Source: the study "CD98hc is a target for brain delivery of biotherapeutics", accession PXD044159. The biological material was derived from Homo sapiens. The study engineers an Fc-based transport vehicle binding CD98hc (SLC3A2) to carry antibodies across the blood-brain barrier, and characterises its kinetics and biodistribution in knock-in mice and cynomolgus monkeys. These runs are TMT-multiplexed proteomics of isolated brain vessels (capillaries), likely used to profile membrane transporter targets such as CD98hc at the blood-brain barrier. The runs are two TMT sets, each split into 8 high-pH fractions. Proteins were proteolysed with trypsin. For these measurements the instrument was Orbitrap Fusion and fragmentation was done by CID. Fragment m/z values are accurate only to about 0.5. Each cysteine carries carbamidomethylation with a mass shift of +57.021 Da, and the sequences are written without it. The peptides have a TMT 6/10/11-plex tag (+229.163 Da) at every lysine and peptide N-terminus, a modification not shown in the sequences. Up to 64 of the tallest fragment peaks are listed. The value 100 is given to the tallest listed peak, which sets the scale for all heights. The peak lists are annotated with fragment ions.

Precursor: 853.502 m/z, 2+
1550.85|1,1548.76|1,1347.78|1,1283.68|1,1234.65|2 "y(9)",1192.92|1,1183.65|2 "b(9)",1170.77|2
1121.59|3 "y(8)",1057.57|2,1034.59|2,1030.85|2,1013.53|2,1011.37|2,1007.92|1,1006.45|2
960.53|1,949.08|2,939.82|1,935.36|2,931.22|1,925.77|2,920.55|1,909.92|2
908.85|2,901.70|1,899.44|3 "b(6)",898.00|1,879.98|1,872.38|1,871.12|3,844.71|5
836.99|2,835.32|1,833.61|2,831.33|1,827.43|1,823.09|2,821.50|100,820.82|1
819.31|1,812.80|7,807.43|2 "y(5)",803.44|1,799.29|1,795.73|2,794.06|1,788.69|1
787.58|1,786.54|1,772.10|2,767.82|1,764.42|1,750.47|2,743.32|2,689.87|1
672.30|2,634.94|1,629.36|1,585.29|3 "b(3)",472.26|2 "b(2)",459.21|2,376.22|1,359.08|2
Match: EILSNINGIM(+15.99)K (confidence 90%)
Modified residues: oxidation on M10; Molecular formula: C69[13C]8H134N16[15N]2O22S; Calculated monoisotopic mass: 1704.9850 Da; Matched intensity: 9%; Protein match: Broad substrate specificity ATP-binding cassette transporter ABCG2 (ABCG2, Q9UNQ0); Precursor neutral mass: 1704.989 Da; Residues whose order the peaks leave open: E1-I2, S4-I6, N7-I9, M10-K11